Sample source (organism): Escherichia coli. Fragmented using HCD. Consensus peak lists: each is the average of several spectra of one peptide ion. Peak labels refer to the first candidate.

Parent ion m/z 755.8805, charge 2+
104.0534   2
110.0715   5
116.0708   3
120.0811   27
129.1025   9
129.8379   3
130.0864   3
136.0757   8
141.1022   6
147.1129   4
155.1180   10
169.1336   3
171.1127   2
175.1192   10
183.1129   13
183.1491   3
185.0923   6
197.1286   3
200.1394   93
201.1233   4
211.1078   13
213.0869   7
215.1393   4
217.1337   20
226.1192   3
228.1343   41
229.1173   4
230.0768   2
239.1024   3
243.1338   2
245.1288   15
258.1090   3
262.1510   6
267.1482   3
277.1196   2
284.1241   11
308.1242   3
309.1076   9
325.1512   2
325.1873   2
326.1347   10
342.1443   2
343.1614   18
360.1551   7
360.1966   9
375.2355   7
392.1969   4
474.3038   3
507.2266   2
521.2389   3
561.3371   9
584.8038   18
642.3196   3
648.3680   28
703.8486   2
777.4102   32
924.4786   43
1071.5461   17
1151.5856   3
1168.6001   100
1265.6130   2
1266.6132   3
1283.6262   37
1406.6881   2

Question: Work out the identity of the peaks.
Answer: 120.08: imm F, 175.12: y1+, 183.11: LS-H2O internal, 185.09: DP-CO internal, 200.14: a2+, 201.12: LS internal, 211.11: b2-NH3+, 213.09: DP internal, 217.13: PF-CO internal, 228.13: b2+, 229.12: ID internal, 245.13: PF internal, 262.15: y2+, 277.12: FE internal, 325.15: b3-H2O+, 326.13: b3-NH3+, 343.16: b3+, 360.16: DPF internal, 375.24: y3+, 392.20: PFF internal, 474.30: y4+, 507.23: DPFF internal, 521.24: PFFE internal, 561.34: y5+, 584.80: y10++, 642.32: y11++, 648.37: y6+, 777.41: y7+, 924.48: y8+, 1071.55: y9+, 1168.60: y10+, 1265.61: y11-H2O+, 1266.61: y11-H2O+ isotope, 1283.63: y11+

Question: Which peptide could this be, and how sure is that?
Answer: NIDPFFESSVLSR (confidence 99%)

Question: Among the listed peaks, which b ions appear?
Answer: b2 and b3.

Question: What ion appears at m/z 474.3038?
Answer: The peak at m/z 474.3038 comes from y4+, that is, the last 4 residues (VLSR), charge 1+.

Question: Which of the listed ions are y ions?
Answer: y1, y2, y3, y4, y5, y6, y7, y8, y9, y10 and y11.